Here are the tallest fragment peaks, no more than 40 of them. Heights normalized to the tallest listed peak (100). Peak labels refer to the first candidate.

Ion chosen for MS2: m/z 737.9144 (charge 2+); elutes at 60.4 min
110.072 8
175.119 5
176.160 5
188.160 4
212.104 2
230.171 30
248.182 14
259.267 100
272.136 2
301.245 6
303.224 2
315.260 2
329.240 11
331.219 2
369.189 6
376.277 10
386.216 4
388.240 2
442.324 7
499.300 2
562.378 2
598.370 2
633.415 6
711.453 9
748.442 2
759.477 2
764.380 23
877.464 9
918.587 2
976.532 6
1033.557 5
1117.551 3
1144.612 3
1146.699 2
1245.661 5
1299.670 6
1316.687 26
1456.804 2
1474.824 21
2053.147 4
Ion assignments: y1 (175.119); y3 (386.216); y4 (499.300); y5 (598.370); y6 (711.453); y10 (1144.612); b1 (331.219); b2 (388.240); b5 (764.380); b6 (877.464); b7 (976.532); y2-NH3 (272.136); y3-NH3 (369.189); a1 (303.224); precursor (1474.824); cleaved tag (230.171)
Possible identities:
- [+229.1629]-TGFNDIVLPNR [very strong, 99%]
Modifications: a TMT 6/10/11-plex tag on the N-terminus; Calculated mass: 1473.8143 Da; Error: -0.0 ppm; Matched intensity: 36%; Bond coverage: 7 of 10; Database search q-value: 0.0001; Protein match: Uncharacterized protein YydD (yydD, Q45598); Location: 156-166; Taxon: Bacillus subtilis; Residues the ladder does not order: F3-D5, P9-N10

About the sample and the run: Species: Bacillus subtilis PY79. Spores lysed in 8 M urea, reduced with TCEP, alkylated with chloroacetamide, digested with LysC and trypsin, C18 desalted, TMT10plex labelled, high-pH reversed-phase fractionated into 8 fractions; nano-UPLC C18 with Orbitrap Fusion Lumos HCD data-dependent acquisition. Experimental condition: strain: PY79; material: mature spores; extract: high pH reversed-phase peptide fraction; fraction: 5. Protease used: trypsin.